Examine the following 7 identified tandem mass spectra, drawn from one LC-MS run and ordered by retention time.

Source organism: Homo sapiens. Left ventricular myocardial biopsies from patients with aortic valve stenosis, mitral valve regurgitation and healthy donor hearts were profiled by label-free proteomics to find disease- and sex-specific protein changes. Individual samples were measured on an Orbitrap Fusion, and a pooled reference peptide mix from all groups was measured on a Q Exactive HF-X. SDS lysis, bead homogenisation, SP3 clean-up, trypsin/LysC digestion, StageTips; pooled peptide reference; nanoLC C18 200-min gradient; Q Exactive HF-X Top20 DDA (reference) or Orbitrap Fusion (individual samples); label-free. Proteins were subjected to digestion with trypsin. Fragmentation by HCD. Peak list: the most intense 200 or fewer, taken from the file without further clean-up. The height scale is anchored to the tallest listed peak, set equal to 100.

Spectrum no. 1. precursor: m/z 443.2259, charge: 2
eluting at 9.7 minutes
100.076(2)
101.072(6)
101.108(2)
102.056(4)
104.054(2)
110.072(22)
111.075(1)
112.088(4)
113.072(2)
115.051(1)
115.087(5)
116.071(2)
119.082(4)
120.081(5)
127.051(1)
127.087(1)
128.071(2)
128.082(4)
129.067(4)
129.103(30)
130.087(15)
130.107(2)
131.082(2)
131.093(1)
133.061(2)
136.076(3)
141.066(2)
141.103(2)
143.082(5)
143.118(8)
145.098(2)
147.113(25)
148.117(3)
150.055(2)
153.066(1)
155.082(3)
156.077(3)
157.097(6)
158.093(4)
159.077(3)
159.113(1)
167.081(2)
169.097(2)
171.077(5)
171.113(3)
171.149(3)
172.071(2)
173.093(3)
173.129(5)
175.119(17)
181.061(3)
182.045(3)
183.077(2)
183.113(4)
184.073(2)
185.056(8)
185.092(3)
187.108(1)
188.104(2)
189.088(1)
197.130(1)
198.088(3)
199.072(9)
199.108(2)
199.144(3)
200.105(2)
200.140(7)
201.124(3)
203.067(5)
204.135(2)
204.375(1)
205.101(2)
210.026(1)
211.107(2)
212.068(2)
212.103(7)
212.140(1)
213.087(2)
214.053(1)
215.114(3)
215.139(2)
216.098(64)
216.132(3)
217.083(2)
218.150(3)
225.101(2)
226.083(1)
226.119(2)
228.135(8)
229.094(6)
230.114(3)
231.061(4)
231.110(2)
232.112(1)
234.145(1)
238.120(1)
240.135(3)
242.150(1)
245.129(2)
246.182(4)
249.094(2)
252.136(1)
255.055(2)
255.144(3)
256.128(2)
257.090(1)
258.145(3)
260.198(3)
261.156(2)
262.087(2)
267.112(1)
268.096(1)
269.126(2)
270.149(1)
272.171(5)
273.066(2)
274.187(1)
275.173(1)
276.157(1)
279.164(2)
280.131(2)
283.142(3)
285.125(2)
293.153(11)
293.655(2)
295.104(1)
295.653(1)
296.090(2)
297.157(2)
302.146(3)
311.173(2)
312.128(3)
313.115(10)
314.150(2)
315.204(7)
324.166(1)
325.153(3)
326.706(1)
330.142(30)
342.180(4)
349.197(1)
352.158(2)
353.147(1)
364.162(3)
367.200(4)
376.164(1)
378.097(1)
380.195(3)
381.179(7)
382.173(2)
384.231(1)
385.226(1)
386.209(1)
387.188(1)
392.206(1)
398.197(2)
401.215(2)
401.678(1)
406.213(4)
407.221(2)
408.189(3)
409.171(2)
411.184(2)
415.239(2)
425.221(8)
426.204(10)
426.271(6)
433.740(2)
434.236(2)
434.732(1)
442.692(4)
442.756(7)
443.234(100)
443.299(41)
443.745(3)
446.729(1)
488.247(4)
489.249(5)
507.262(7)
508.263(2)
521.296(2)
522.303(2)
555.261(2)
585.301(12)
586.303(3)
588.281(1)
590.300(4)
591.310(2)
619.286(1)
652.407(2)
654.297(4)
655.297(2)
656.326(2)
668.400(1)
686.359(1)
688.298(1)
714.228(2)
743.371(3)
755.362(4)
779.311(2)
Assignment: AASAPPTDR 0.90
Theoretical neutral mass: 884.4352 Da; Measured neutral mass: 884.437 Da
Annotated peaks: imm R-NH3 112.09, a2+ 115.09, b2+ 143.08, y1-NH3+ 158.09, y1+ 175.12, b3-H2O+ 212.10, b3+ 230.11, b4-H2O+ 283.14, y5++ 293.15, y5++ isotope 293.66, b5-H2O+ 380.20, y4+ 488.25, y5+ 585.30, y5+ isotope 586.30, y7+ 743.37

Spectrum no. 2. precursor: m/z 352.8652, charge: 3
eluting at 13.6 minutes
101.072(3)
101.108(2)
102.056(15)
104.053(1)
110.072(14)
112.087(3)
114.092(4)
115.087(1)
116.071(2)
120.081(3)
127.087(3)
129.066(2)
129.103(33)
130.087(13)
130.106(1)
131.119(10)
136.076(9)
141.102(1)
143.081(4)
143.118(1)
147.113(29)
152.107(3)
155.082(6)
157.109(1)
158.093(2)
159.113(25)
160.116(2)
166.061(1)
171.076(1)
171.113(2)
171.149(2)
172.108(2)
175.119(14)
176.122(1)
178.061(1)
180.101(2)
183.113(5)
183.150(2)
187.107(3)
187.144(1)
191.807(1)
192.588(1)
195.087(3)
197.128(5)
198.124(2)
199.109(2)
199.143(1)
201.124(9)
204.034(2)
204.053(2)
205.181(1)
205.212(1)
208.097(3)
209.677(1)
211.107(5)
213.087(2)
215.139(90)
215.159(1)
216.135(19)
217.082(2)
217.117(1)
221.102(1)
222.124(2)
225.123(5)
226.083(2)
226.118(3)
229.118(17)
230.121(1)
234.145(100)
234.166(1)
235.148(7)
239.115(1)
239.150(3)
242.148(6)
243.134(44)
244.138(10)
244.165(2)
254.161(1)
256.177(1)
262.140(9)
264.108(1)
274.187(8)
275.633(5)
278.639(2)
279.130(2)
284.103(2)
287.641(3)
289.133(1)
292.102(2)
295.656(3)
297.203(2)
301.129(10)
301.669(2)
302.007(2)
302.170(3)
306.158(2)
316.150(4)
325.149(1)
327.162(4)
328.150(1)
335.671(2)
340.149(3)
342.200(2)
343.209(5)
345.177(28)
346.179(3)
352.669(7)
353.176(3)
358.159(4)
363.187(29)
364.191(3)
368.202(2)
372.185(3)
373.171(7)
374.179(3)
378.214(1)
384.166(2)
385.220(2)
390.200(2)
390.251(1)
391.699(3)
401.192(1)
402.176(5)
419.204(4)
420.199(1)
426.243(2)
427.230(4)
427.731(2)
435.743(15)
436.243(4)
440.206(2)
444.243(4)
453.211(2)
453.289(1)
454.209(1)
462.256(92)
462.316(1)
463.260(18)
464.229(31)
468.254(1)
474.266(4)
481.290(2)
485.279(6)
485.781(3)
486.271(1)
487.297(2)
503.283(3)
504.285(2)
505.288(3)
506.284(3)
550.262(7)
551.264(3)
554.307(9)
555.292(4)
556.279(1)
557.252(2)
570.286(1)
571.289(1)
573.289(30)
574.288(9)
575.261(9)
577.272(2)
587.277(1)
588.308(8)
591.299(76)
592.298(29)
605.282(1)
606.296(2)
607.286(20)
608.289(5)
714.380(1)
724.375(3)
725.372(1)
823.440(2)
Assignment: SVRPNLQDK 0.90
Theoretical neutral mass: 1055.5724 Da; Measured neutral mass: 1055.574 Da
Annotated peaks: imm Q 101.07, imm K 101.11, imm R-NH3 112.09, y1-H2O+ 129.10, y1-NH3+ 130.09, y1-H2O+ isotope 130.11, y1+ 147.11, a2+ 159.11, a2+ isotope 160.12, b3++ 172.11, b2+ 187.11, y2+ 262.14, b3+ 343.21, y3-H2O+ 372.19, y3-NH3+ 373.17, y3+ 390.20, y7-NH3++ 427.23, y7-NH3++ isotope 427.73, y7++ 435.74, y7++ isotope 436.24, y8++ 485.28, y8++ isotope 485.78, y4+ 503.28, y4+ isotope 504.29, b5+ 554.31, y6+ 714.38

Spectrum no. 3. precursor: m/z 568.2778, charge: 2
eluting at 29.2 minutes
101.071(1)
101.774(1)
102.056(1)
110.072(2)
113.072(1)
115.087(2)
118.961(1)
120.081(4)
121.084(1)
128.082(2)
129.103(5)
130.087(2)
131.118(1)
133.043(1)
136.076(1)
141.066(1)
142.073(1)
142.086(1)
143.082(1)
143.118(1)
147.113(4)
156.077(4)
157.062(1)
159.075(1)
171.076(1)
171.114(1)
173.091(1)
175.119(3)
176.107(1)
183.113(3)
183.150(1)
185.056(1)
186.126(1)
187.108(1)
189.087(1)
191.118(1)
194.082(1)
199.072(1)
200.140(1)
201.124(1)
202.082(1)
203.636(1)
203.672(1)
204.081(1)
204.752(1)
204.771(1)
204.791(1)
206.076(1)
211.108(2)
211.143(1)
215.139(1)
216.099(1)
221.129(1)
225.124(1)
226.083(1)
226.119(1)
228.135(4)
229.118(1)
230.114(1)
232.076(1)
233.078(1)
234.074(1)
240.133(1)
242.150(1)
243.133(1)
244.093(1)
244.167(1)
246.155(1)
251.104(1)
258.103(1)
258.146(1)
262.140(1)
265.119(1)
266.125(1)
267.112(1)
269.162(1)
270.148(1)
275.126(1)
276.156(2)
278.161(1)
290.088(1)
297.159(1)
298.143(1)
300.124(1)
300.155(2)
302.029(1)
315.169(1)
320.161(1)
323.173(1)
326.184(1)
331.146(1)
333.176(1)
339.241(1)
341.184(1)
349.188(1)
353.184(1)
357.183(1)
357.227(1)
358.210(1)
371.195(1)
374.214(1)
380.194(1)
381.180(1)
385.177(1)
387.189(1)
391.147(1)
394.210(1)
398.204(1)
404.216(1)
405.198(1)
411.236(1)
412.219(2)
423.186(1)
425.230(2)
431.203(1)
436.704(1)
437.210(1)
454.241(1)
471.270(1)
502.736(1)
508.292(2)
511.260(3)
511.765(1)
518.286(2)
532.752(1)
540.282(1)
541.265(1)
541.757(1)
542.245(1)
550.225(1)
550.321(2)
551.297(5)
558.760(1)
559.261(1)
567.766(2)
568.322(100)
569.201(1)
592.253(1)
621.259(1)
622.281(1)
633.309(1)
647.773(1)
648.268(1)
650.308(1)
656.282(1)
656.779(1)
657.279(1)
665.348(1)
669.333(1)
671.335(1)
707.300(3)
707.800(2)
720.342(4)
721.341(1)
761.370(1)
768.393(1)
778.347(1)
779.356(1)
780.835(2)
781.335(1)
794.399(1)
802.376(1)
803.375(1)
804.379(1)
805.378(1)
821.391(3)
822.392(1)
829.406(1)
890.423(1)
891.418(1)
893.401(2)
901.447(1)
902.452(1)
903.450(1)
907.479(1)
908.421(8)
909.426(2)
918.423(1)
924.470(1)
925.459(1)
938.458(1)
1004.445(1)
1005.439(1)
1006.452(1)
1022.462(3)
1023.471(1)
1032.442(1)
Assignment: LNSTSDIEEK 0.99
Theoretical neutral mass: 1134.5404 Da; Measured neutral mass: 1134.541 Da
Annotated peaks: imm E 102.06, y1-H2O+ 129.10, y1-NH3+ 130.09, y1+ 147.11, a2+ 200.14, b2-NH3+ 211.11, b2+ 228.14, y2-H2O+ 258.15, y2+ 276.16, b3-H2O+ 297.16, b3-NH3+ 298.14, b3+ 315.17, y3-H2O+ 387.19, int STSD 391.15, b4-H2O+ 398.20, y3+ 405.20, y9-H2O++ 502.74, y4+ 518.29, y5+ 633.31, y6+ 720.34, y6+ isotope 721.34, y7-H2O+ 803.38, y7-H2O+ isotope 804.38, y7-H2O+ 2nd isotope 805.38, y7+ 821.39, y7+ isotope 822.39, y8+ 908.42, y8+ isotope 909.43, y9-NH3+ 1005.44, y9+ 1022.46, y9+ isotope 1023.47

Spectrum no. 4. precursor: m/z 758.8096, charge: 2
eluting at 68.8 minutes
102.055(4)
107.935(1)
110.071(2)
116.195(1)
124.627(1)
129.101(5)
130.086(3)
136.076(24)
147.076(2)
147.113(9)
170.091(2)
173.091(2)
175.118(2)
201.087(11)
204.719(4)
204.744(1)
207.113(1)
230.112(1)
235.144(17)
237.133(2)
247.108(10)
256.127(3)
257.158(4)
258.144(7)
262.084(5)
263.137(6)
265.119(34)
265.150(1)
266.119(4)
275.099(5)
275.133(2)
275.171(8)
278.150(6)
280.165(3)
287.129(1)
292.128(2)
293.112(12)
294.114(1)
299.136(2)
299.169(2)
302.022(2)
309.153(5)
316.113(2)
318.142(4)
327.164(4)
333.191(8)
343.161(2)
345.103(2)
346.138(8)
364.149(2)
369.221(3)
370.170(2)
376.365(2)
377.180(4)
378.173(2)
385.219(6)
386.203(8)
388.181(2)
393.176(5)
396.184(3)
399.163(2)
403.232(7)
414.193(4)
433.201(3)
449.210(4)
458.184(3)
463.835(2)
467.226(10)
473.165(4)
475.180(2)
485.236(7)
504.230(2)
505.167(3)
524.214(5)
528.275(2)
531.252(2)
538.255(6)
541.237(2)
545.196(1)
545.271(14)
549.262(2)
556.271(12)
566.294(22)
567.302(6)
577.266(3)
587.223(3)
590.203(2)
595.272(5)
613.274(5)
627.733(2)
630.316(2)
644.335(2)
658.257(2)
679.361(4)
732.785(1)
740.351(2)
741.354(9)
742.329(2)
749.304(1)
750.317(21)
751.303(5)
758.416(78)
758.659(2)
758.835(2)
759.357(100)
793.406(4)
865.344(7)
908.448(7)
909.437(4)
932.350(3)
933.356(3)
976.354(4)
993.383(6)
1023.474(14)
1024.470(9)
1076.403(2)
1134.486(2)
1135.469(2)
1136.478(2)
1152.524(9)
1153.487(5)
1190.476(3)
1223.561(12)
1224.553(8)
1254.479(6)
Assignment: YVNM[+15.9949]QDPEMDMK 0.99
Theoretical neutral mass: 1515.6044 Da; Measured neutral mass: 1515.605 Da
Annotated peaks: imm E 102.06, y1-H2O+ 129.10, y1-NH3+ 130.09, imm Y 136.08, y1+ 147.11, a2+ 235.14, b2+ 263.14, y2+ 278.15, b3+ 377.18, y3+ 393.18, int DPEM 473.17, int NM[+15.9949]QD 505.17, b4+ 524.21, y10++ 627.73, y6+ 750.32, y7+ 865.34, b8-NH3+ 976.35, b8+ 993.38, y10-CH4SO+ 1190.48, y10+ 1254.48

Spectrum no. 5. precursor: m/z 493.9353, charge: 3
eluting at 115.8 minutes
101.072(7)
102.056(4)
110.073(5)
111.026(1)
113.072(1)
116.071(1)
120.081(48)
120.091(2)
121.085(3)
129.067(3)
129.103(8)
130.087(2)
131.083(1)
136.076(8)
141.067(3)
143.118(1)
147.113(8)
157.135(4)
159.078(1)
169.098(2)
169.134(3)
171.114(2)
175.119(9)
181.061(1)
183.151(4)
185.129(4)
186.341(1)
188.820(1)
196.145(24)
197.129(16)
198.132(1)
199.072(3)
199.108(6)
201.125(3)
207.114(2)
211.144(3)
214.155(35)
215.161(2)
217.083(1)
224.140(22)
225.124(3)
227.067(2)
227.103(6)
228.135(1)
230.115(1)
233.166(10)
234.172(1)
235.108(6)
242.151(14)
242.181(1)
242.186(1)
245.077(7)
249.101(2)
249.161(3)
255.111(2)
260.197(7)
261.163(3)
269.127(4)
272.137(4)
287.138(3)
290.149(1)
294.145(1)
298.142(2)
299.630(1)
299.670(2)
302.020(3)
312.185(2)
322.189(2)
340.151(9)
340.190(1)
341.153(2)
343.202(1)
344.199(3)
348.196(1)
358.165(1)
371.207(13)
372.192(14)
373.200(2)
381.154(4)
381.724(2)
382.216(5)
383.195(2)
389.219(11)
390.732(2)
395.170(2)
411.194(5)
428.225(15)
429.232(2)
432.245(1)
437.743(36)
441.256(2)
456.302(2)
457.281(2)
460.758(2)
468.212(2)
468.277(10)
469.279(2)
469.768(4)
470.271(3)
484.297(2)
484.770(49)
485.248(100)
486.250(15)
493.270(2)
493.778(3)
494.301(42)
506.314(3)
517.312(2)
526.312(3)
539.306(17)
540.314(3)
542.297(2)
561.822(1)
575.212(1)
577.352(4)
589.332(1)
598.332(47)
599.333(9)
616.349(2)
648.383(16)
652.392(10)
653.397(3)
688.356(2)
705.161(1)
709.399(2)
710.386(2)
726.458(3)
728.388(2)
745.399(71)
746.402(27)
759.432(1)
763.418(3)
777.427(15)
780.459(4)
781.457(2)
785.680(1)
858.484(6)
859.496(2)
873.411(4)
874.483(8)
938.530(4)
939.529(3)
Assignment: EDLALGTQLAGVHR 0.90
Theoretical neutral mass: 1478.7841 Da; Measured neutral mass: 1478.784 Da
Annotated peaks: imm Q 101.07, a1+ 102.06, imm H 110.07, y1+ 175.12, a2+ 217.08, b2-H2O+ 227.07, b2+ 245.08, y2+ 312.19, b3-H2O+ 340.15, b3-H2O+ isotope 341.15, b3+ 358.17, y7-NH3++ 382.22, y7++ 390.73, b4-H2O+ 411.19, y8-H2O++ 432.25, y8++ 441.26, y9-H2O++ 460.76, y4+ 468.28, y4+ isotope 469.28, y9++ 469.77, y9++ isotope 470.27, y10-H2O++ 517.31, y10++ 526.31, y5+ 539.31, y5+ isotope 540.31, b5+ 542.30, y11++ 561.82, y6+ 652.39, y6+ isotope 653.40, y7-NH3+ 763.42, y7+ 780.46, y7+ isotope 781.46, y9+ 938.53, y9+ isotope 939.53
Further peaks fit a co-eluting peptide: LPEAAFLAR/2 at m/z 494.28, with b3+ 340.19, y4+ 506.31, y5+ 577.35, y8+ 874.48

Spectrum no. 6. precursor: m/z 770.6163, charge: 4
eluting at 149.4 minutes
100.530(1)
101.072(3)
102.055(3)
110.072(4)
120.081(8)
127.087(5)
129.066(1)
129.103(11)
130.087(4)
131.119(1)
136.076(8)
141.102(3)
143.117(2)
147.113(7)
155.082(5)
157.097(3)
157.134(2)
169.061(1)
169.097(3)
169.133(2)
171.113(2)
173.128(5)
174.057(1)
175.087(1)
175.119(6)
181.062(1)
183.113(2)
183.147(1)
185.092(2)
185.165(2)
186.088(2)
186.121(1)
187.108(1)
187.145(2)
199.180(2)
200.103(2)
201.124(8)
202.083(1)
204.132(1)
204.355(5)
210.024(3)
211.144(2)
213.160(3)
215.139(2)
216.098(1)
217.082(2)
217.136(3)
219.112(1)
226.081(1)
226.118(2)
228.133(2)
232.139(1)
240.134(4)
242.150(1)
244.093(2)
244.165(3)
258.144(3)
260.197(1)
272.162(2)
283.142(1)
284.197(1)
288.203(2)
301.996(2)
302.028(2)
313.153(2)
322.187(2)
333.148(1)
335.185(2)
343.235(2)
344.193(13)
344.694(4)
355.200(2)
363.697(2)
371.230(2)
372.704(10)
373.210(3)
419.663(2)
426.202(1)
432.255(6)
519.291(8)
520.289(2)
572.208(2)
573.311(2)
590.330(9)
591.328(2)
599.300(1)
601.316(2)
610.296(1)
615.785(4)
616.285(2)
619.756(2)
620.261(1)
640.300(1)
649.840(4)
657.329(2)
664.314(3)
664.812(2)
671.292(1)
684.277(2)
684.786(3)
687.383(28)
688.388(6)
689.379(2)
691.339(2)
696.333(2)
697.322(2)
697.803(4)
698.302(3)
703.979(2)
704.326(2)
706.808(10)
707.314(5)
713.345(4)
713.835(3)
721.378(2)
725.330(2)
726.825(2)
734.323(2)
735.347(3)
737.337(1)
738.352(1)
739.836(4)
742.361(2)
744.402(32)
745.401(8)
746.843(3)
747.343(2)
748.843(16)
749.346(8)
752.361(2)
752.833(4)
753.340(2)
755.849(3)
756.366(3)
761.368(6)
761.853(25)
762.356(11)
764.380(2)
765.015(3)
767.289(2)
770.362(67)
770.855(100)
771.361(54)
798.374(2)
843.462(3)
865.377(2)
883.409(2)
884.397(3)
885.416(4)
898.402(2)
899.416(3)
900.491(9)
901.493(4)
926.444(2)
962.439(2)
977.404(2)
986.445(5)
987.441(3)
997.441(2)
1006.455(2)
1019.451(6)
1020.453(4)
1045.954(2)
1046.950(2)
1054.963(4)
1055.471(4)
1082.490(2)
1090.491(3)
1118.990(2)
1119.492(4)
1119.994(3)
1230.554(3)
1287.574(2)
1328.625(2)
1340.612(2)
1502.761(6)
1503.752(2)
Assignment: VTGLTEGNEYEFHVM[+15.9949]AENAAGVGPASGISR 0.99
Theoretical neutral mass: 3078.4353 Da; Measured neutral mass: 3078.436 Da
Annotated peaks: int AG-CO 101.07, imm E 102.06, imm H 110.07, imm F 120.08, int GP-CO 127.09, int AG 129.07, int GV-CO 129.10, imm Y 136.08, int PA-CO 141.10, int GL-CO 143.12, int GP 155.08, int GV 157.10, int PA 169.10, int GL 171.11, a2+ 173.13, y1+ 175.12, b2-H2O+ 183.11, int NA 186.09, int LT-CO 187.15, int AAG 200.10, b2+ 201.12, int LT 215.14, int ASG 216.10, int NE-H2O 226.08, int GPA 226.12, int AGV 228.13, b3-H2O+ 240.13, int NE 244.09, b3+ 258.14, int TGL 272.16, int GPAS 313.15, y7-H2O++ 335.19, a4+ 343.24, y7++ 344.19, y7++ isotope 344.69, y8-H2O++ 363.70, b4+ 371.23, y8++ 372.70, int TGLT 373.21, y4+ 432.26, y5+ 519.29, y6-NH3+ 573.31, y6+ 590.33, y6+ isotope 591.33, b6+ 601.32, y7+ 687.38, y7+ isotope 688.39, y8+ 744.40, y8+ isotope 745.40, y16++ 752.36, y9+ 843.46, b9-H2O+ 883.41, b9-NH3+ 884.40, y10+ 900.49, y10+ isotope 901.49, b17++ 962.44, b18++ 1019.45, b19-H2O++ 1045.95, b19++ 1054.96, b19++ isotope 1055.47, b20++ 1090.49, b21++ 1118.99, b21++ isotope 1119.49, b21++ 2nd isotope 1119.99, b12+ 1340.61

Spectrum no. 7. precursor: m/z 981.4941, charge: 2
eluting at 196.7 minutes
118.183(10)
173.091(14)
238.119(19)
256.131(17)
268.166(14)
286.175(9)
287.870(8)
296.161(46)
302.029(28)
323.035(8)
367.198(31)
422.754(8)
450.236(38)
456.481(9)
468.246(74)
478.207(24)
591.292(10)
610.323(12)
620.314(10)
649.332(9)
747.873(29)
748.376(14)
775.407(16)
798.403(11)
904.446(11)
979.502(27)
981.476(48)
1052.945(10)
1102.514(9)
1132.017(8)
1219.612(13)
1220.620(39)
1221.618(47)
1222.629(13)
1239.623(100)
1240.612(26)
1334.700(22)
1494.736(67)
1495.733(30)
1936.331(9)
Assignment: [-17.0265]-QALATPSAPYGFALLNC[+57.0215]GK 0.90
Theoretical neutral mass: 1960.9717 Da; Measured neutral mass: 1960.974 Da
Annotated peaks: int AT 173.09, int PSA-H2O 238.12, int PSA 256.13, a3+ 268.17, int LAT 286.18, b3+ 296.16, b4+ 367.20, b5-H2O+ 450.24, b5+ 468.25, y4+ 478.21, y5+ 591.29, y11++ 620.31, int PYGFAL 649.33, y14++ 747.87, y14++ isotope 748.38, y7+ 775.41, y15++ 798.40, y9+ 979.50, y11+ 1239.62, y14+ 1494.74, y14+ isotope 1495.73